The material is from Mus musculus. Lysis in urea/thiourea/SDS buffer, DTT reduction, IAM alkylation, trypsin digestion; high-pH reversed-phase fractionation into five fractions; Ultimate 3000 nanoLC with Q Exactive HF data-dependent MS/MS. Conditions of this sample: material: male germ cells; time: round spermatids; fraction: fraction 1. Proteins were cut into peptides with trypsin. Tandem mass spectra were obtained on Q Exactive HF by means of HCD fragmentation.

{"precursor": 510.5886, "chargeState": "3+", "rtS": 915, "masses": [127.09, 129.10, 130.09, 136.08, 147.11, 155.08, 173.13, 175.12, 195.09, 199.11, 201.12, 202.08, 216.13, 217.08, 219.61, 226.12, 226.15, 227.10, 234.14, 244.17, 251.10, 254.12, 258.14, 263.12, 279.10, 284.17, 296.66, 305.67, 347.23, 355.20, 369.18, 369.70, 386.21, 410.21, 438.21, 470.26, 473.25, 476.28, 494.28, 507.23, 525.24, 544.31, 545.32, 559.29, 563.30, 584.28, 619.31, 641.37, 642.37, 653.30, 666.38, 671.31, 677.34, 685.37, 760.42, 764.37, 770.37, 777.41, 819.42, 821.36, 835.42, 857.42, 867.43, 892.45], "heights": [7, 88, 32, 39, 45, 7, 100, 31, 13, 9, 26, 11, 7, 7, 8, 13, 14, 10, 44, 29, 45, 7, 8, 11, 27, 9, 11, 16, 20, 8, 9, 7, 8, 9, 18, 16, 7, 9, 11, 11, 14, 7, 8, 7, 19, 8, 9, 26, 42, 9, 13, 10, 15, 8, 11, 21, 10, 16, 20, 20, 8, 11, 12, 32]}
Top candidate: DKGHSLGASNSEISK
Match confidence: confident
Elemental formula: C62H104N20O25
Cleavages seen: 11 of 14
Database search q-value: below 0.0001
Precursor neutral mass: 1528.744 Da
Order not shown by the fragments: D1-H4
Fragment ions:
mz,ion
129.10,y1-18
147.11,y1
234.14,y2
130.09,y1-17
892.45,y9
764.37,y7
347.23,y3
563.30,y5
438.21,b4
677.34,y6
525.24,b5
226.12,b2-18
507.23,b5-18
263.12,b5^2
227.10,b2-17
410.21,a4
476.28,y4
219.61,b4^2
835.42,y8
258.14,int. SLG
216.13,a2
254.12,b5-18^2